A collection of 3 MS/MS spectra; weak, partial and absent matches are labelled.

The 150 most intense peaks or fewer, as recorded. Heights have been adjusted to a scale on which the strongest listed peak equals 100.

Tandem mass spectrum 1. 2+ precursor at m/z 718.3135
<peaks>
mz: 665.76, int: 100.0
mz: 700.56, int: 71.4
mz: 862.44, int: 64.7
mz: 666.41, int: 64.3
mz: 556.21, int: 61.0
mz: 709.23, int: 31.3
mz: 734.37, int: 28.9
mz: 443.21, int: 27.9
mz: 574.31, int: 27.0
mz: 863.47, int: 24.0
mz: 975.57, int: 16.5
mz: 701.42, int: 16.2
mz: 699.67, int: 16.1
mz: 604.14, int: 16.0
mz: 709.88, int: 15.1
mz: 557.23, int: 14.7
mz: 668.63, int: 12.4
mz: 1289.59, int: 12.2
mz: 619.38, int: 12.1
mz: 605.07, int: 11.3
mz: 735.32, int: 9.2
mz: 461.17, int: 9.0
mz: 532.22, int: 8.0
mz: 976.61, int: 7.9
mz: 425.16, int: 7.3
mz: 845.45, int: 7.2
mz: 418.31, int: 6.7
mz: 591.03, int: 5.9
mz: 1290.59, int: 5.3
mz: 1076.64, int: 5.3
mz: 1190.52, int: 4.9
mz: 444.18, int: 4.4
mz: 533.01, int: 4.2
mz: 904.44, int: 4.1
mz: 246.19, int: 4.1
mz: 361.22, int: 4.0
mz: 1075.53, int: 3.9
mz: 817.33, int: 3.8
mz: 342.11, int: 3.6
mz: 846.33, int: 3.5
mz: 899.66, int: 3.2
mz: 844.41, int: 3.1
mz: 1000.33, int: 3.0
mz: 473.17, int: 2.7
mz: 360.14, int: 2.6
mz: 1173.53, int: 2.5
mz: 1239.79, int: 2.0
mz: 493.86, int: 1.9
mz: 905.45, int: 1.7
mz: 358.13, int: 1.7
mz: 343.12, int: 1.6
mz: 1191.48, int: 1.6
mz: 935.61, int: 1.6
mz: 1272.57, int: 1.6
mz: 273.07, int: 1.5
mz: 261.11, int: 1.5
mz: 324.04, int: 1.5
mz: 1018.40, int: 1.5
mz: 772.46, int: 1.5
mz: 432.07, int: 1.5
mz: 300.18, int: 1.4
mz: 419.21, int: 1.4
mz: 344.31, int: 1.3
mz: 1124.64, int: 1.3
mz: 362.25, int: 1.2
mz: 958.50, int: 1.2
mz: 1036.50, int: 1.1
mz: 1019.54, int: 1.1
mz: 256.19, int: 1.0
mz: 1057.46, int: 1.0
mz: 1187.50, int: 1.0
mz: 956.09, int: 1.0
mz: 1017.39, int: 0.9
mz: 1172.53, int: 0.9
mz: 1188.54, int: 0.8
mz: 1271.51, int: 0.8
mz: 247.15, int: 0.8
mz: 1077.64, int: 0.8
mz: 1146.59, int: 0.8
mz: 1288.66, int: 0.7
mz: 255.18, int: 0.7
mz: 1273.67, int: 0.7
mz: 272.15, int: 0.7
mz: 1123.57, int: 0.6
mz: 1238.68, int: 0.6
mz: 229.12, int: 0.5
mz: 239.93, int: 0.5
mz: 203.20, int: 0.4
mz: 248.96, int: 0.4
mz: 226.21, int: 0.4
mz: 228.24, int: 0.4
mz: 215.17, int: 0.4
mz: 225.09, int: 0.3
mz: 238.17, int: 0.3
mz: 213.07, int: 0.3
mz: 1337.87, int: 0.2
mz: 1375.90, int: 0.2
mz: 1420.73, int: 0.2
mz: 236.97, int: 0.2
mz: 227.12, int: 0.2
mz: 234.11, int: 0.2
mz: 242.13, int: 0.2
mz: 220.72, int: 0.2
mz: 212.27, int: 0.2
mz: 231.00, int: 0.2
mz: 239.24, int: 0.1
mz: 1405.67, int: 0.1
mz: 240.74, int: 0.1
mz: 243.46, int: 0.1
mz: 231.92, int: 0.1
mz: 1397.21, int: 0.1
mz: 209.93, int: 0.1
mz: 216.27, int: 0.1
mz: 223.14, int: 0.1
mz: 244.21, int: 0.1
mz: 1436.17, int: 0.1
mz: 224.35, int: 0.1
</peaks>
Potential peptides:
- (+27.99)-EDSTIQDSNGDVK (medium, 75%)
- EDS(+27.99)TIQDSNGDVK (very low, 10%)
Taxon: Saccharomyces cerevisiae
Measured neutral mass: 1434.612 Da
Ion assignments (top candidate):
y2: 246.19
y3: 361.22
y4: 418.31
y5: 532.22
y6: 619.38
y7: 734.37
y8: 862.44
y9: 975.57
y10: 1076.64
b3: 360.14
b4: 461.17
b5: 574.31
b7: 817.33
b8: 904.44
b10: 1075.53
b11: 1190.52
b12: 1289.59
y8-H2O: 844.41
y8-NH3: 845.45
b3-H2O: 342.11
b4-H2O: 443.21
b5-H2O: 556.21
b9-H2O: 1000.33
b11-NH3: 1173.53
precursor-H2O^2: 709.23
y3 M+1: 362.25
y4 M+1: 419.21
b5-H2O M+1: 557.23
y7 M+1: 735.32
y8-NH3 M+1: 846.33
y8 M+1: 863.47
b8 M+1: 905.45
y9 M+1: 976.61
y10 M+1: 1077.64
b11 M+1: 1191.48
b12 M+1: 1290.59

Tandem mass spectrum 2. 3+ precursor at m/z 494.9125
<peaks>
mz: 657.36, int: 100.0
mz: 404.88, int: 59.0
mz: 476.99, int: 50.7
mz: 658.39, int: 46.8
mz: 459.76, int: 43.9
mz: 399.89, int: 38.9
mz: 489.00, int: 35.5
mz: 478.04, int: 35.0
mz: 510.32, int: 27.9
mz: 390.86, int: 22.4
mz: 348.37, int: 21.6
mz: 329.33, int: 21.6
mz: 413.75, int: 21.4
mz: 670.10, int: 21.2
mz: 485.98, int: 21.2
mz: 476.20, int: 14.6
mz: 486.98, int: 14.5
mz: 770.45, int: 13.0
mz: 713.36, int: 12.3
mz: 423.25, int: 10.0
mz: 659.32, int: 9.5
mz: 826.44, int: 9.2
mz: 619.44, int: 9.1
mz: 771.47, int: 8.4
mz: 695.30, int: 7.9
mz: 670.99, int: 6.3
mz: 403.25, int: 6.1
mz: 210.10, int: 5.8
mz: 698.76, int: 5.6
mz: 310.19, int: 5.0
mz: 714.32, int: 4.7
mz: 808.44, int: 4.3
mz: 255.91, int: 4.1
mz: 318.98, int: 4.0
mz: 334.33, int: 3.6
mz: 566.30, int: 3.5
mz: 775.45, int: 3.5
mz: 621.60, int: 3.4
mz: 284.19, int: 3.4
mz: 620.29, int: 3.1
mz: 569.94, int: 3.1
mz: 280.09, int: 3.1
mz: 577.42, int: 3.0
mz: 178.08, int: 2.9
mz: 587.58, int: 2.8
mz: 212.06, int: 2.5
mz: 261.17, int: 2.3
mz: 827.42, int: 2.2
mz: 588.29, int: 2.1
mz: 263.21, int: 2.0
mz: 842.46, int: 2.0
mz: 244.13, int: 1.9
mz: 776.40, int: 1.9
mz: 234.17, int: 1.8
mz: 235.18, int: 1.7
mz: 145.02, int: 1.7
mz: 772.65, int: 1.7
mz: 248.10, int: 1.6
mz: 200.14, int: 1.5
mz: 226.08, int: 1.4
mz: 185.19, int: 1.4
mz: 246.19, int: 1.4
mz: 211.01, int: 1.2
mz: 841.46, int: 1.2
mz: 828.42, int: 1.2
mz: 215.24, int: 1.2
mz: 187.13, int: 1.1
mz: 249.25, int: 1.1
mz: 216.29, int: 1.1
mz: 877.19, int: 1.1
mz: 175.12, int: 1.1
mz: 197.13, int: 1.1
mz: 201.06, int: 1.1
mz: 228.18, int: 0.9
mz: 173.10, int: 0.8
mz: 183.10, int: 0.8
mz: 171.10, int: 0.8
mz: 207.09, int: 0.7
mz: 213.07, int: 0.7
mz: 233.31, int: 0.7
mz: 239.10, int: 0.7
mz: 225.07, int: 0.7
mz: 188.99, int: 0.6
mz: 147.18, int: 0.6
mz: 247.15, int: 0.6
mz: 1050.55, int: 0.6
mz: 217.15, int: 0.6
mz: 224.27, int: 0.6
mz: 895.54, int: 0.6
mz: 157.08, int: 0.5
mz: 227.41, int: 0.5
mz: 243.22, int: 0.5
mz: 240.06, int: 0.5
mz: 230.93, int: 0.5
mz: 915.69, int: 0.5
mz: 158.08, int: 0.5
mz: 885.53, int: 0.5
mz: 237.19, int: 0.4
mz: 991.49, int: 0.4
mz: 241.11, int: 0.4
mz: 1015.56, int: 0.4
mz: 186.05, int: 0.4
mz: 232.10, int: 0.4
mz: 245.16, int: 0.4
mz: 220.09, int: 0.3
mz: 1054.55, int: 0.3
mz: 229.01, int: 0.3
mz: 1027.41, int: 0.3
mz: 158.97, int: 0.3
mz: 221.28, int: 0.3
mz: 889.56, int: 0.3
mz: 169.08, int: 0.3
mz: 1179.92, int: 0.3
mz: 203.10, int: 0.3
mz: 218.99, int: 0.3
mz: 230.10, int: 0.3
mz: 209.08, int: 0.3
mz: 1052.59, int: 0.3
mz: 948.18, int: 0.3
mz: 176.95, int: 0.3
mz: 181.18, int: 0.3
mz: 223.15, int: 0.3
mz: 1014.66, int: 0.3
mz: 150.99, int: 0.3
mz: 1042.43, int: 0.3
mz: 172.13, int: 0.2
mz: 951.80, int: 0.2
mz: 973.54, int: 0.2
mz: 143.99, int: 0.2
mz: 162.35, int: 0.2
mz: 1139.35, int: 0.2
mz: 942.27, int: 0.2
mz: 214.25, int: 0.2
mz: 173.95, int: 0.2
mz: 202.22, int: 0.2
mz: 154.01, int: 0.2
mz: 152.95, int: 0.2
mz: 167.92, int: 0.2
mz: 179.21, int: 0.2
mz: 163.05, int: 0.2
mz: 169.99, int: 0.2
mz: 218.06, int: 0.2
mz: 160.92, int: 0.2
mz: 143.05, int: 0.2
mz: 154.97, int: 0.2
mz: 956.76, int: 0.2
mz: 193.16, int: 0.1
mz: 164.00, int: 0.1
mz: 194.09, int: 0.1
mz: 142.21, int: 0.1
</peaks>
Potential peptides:
- SGTSHD(+57.02)AIFSIYK (very low, 35%)
- SGTSH(+57.02)DAIFSIYK (very low, 35%)
Measured neutral mass: 1481.716 Da
Ion assignments (top candidate):
y2: 310.19
y3: 423.25
y3^2: 212.06
y4: 510.32
y5: 657.36
y5^2: 329.33
y6: 770.45
y10^2: 619.44
y11^2: 670.10
b7: 713.36
b8: 826.44
b8^2: 413.75
b11^2: 587.58
b7-H2O: 695.30
b7-H2O^2: 348.37
b8-H2O: 808.44
b8-H2O^2: 404.88
precursor-H2O^3: 489.00
y5 M+1: 658.39
b7 M+1: 714.32
y6 M+1: 771.47
b8 M+1: 827.42

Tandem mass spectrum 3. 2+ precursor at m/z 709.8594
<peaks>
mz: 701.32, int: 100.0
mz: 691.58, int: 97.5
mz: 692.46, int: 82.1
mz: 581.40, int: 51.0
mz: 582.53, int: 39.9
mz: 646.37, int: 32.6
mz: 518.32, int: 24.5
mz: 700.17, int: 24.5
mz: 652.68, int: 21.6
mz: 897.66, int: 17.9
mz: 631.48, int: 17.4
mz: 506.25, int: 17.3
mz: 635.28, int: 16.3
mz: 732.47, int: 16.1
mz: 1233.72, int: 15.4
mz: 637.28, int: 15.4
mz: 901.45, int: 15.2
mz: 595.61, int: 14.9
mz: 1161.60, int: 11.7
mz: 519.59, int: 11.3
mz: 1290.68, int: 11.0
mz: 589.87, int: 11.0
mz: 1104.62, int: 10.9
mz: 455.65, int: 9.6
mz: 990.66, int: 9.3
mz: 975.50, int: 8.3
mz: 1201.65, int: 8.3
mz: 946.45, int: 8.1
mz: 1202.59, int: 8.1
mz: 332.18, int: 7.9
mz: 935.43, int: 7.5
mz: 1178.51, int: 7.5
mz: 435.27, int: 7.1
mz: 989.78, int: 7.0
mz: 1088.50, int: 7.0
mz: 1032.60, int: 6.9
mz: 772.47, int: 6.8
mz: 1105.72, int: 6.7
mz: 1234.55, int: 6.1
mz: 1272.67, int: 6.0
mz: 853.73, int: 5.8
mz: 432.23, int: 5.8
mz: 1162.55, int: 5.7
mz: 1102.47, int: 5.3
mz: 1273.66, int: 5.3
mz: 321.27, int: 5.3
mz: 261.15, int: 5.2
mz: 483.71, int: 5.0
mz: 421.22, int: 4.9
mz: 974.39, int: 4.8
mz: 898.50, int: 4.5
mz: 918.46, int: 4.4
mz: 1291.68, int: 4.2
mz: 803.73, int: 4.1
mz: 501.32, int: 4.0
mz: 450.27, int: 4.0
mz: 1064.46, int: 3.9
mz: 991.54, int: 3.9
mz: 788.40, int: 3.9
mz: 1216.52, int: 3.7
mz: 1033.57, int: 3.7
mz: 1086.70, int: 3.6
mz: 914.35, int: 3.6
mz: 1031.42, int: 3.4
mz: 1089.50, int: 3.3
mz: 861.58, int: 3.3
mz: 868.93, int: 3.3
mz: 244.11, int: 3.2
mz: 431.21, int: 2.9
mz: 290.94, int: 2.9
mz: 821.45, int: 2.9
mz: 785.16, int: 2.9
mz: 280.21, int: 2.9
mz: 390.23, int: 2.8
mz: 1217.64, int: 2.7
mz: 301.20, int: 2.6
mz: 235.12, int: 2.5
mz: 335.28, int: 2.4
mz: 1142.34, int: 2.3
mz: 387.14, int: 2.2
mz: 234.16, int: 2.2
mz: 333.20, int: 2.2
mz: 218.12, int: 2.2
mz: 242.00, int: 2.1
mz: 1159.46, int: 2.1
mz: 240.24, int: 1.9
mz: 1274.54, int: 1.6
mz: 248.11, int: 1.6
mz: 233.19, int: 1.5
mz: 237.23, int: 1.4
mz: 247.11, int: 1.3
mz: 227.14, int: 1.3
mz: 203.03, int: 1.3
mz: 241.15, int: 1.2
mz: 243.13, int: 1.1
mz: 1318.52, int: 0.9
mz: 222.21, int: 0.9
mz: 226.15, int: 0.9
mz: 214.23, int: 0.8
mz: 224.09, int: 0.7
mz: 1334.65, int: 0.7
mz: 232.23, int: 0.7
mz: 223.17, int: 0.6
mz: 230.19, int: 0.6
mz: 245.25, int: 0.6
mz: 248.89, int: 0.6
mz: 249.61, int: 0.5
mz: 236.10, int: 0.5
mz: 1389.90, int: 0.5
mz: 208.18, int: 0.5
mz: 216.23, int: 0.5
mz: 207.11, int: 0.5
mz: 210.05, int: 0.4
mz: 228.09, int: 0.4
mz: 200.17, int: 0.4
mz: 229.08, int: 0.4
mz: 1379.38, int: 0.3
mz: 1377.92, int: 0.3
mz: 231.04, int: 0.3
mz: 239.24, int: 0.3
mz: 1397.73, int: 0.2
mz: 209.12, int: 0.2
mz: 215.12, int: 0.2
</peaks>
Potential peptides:
- KEENE(+57.02)TISNVAK (medium, 70%)
Measured neutral mass: 1417.704 Da
Ion assignments:
y2: 218.12
y4: 431.21
y5: 518.32
y6: 631.48
y7: 732.47
y8: 918.46
y9: 1032.60
y10: 1161.60
y10^2: 581.40
y11: 1290.68
b3: 387.14
b6: 788.40
b7: 901.45
b9: 1102.47
b10: 1201.65
precursor-H2O^2: 701.32
y9 M+1: 1033.57
y10 M+1: 1162.55
y11 M+1: 1291.68

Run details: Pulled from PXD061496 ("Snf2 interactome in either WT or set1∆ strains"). The sample was sourced from Saccharomyces cerevisiae. Proteins were proteolysed with trypsin. The mass spectrometer was Orbitrap Fusion. Expect fragment mass errors of up to 0.5 m/z.